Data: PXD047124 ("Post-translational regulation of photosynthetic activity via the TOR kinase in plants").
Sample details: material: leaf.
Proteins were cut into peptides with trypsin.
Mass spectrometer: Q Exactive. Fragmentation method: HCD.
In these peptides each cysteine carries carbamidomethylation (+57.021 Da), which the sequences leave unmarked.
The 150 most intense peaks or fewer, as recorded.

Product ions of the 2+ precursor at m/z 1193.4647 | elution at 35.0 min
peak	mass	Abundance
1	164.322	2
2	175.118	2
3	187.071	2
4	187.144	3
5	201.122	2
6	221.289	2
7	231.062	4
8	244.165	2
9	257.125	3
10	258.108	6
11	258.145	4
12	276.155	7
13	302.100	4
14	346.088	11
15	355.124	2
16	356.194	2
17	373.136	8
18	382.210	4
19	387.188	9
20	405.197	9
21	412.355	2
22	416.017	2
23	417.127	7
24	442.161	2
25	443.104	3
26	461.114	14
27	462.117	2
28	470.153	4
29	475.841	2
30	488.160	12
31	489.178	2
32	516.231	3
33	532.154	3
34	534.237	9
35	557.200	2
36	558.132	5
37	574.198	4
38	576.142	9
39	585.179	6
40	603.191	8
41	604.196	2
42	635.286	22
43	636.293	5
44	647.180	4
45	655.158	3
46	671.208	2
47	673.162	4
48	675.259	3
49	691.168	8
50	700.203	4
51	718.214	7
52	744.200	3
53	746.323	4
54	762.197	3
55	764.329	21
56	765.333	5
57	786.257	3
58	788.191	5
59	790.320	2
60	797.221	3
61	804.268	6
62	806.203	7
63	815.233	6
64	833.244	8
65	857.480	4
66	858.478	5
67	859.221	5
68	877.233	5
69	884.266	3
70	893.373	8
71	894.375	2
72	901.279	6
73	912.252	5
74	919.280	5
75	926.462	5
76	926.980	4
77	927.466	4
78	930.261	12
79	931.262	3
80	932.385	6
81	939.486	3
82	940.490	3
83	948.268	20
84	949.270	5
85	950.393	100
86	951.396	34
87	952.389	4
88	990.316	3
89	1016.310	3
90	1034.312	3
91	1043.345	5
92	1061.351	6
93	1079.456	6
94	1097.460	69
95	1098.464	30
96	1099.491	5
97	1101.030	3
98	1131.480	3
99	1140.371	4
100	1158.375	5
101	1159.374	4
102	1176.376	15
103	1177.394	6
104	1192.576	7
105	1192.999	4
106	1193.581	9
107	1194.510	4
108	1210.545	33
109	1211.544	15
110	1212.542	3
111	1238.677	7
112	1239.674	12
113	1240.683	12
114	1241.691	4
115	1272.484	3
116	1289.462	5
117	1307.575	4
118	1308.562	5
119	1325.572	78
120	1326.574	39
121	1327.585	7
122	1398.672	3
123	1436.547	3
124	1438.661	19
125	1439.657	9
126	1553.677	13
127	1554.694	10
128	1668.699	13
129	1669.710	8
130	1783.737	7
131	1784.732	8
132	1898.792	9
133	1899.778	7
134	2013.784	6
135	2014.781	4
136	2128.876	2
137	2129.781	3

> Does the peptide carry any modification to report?
Modifications to report: none.

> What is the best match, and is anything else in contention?
1. AADDDDDDDIDLFGEETEEEK (prob. 99%)

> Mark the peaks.
276.155 -> y2, 405.197 -> y3, 534.237 -> y4, 635.286 -> y5, 764.329 -> y6, 893.373 -> y7, 950.393 -> y8, 1097.460 -> y9, 1210.545 -> y10, 1325.572 -> y11, 1438.661 -> y12, 1553.677 -> y13, 1668.699 -> y14, 1783.737 -> y15, 2013.784 -> y17, 258.108 -> b3, 373.136 -> b4, 488.160 -> b5, 603.191 -> b6, 718.214 -> b7, 833.244 -> b8, 948.268 -> b9, 1061.351 -> b10, 1176.376 -> b11, 1289.462 -> b12, 258.145 -> y2-H2O, 387.188 -> y3-H2O, 516.231 -> y4-H2O, 746.323 -> y6-H2O, 932.385 -> y8-H2O, 1079.456 -> y9-H2O, 355.124 -> b4-H2O, 470.153 -> b5-H2O, 585.179 -> b6-H2O, 700.203 -> b7-H2O, 815.233 -> b8-H2O, 930.261 -> b9-H2O, 1043.345 -> b10-H2O, 1158.375 -> b11-H2O, 187.071 -> internal AD, 231.062 -> internal DD, 302.100 -> internal ADD, 346.088 -> internal DDD, 417.127 -> internal ADDD, 461.114 -> internal DDDD, 489.178 -> internal EETE, 462.117 -> internal DDDD 13C, 604.196 -> b6 13C, 636.293 -> y5 13C, 765.333 -> y6 13C, 894.375 -> y7 13C, 931.262 -> b9-H2O 13C, 949.270 -> b9 13C, 951.396 -> y8 13C, 1098.464 -> y9 13C, 1159.374 -> b11-H2O 13C, 1211.544 -> y10 13C, 1212.542 -> y10 13C2, 1326.574 -> y11 13C, 1327.585 -> y11 13C2, 1439.657 -> y12 13C, 1669.710 -> y14 13C, 1784.732 -> y15 13C, 2014.781 -> y17 13C

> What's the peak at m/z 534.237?
The peak at m/z 534.237 is the ion y4, which here means the last 4 residues (EEEK), charge 1+.

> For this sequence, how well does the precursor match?
The expected m/z is 1193.4643, making the error +0.4 ppm.